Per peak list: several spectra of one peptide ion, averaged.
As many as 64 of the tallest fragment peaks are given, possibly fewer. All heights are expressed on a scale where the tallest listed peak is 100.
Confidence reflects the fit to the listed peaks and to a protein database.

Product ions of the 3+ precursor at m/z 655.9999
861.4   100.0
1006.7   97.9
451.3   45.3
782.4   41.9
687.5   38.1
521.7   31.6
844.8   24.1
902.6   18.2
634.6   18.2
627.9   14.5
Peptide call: (+304.21)-LLEC(+57.02)GEVSQQDIDR (confidence 0.60)
Ion assignments:
b11++ 782.4
y7 861.4
b6 1006.7

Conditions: Source organism: Arabidopsis thaliana. MS/MS fragmentation: CID. Fragment tolerance: 0.5 m/z.